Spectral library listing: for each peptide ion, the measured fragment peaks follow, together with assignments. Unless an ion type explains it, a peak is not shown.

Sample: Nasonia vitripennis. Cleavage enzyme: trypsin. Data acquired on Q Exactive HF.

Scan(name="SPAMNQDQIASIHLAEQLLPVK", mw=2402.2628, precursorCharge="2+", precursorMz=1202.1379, m_z=[169.133, 185.092, 197.128, 256.128, 343.233, 359.175, 387.168, 456.317, 501.211, 569.401, 612.245, 629.267, 657.262, 697.458, 727.265, 744.296, 826.505, 855.324, 872.353, 897.541, 917.940, 965.972, 968.414, 974.485, 985.437, 1009.057, 1010.625, 1031.021, 1039.448, 1056.474, 1074.578, 1110.092, 1147.681, 1158.630, 1193.143, 1193.632, 1238.580, 1256.587, 1260.777, 1347.798, 1393.650, 1418.834, 1506.732, 1531.920, 1577.765, 1642.962, 1659.980, 1706.809, 1775.010, 1834.891, 1903.077, 1947.955, 2017.105, 2044.021, 2061.034], intensity=[8, 5, 8, 19, 100, 5, 7, 20, 9, 6, 6, 9, 4, 7, 4, 19, 8, 8, 11, 16, 10, 5, 8, 10, 13, 9, 14, 6, 5, 9, 11, 5, 44, 4, 11, 23, 5, 5, 10, 28, 10, 49, 8, 15, 6, 5, 12, 6, 13, 5, 5, 10, 9, 7, 32], ion=["int PV-CO", "b2", "int PV", "b3", "y3", "a4", "b4", "y4", "b5", "y5", "b6-NH3", "b6", "int PAMNQD", "y6", "b7-NH3", "b7", "y7", "b8-NH3", "b8", "y8", "b17++", "b18-NH3++", "b9-NH3", "b18++", "b9", "y18++", "y9", "b19++", "b10-NH3", "b10", "y19++", "y20++", "y10", "y21++", "precursor-H2O++", "precursor-NH3++", "b12-H2O", "b12", "y11", "y12", "b13", "y13", "b14", "y14", "b15", "y15-NH3", "y15", "b16", "y16", "b17", "y17", "b18", "y18", "b19-NH3", "b19"])
ID confidence: almost certain

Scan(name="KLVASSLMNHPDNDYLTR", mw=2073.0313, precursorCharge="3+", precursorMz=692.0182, m_z=[171.112, 175.119, 214.191, 215.139, 224.176, 225.159, 242.185, 313.259, 323.243, 341.255, 412.290, 497.234, 541.297, 552.314, 565.766, 622.789, 686.347, 688.301, 744.848, 779.856, 781.384, 788.362, 788.867, 823.363, 831.881, 858.879, 867.399, 896.412, 908.427, 916.932, 927.489, 944.523, 964.969, 973.477, 993.462, 1081.579, 1130.519, 1244.563, 1375.603], intensity=[4, 13, 5, 2, 9, 9, 12, 4, 9, 10, 5, 18, 4, 22, 7, 5, 11, 8, 5, 2, 21, 7, 8, 8, 25, 7, 43, 11, 10, 62, 4, 13, 6, 29, 100, 5, 17, 13, 9], ion=["int VA", "y1", "a2", "int LT", "b2-H2O", "b2-NH3", "b2", "a3", "b3-H2O", "b3", "b4", "y8++", "b10++", "y4", "y9++", "y10++", "precursor-NH3+++", "y11++", "y12++", "y13-NH3++", "y6", "y13++", "y13++ 13C", "y14-NH3++", "y14++", "y15-NH3++", "y15++", "y7", "y16-NH3++", "y16++", "b9-NH3", "b9", "y17-NH3++", "y17++", "y8", "b10", "y9", "y10", "y11"])
ID confidence: almost certain

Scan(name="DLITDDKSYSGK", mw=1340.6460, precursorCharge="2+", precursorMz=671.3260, m_z=[129.102, 130.086, 136.075, 147.112, 186.124, 201.123, 204.134, 229.118, 291.168, 500.731, 541.263, 557.277, 605.292, 662.333, 784.380, 899.408, 1000.459, 1113.538], intensity=[100, 13, 34, 24, 10, 33, 23, 32, 4, 11, 4, 15, 4, 4, 4, 9, 31, 10], ion=["y1-H2O", "y1-NH3", "imm Y", "y1", "y2-H2O", "a2", "y2", "b2", "y3", "y9++", "y5", "y10++", "y11-NH3++", "precursor-H2O++", "y7", "y8", "y9", "y10"])
ID confidence: highly likely

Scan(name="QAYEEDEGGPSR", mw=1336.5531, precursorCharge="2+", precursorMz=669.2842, m_z=[101.071, 102.055, 136.075, 155.081, 172.108, 175.118, 182.092, 183.076, 200.103, 241.082, 259.091, 265.118, 293.113, 342.173, 345.156, 346.139, 356.106, 359.205, 363.165, 374.118, 416.224, 422.153, 473.246, 474.192, 475.182, 537.180, 584.279, 602.289, 660.277, 717.315, 828.341, 846.356, 957.386, 975.397, 1138.461, 1209.502], intensity=[7, 10, 80, 19, 31, 8, 28, 6, 25, 2, 7, 7, 29, 2, 5, 16, 6, 12, 12, 2, 15, 5, 43, 5, 7, 2, 7, 32, 100, 45, 10, 55, 14, 48, 65, 11], ion=["a1", "imm E", "imm Y", "int GP", "a2", "y1", "b2-H2O", "b2-NH3", "b2", "int EE-H2O", "int EE", "int YE-CO", "int YE", "y3-NH3", "b3-H2O", "b3-NH3", "int EED-H2O", "y3", "b3", "int EED", "y4", "int YEE", "y5", "b4-H2O", "b4-NH3", "int YEED", "y6-H2O", "y6", "precursor-H2O++", "y7", "y8-H2O", "y8", "y9-H2O", "y9", "y10", "y11"])
ID confidence: almost certain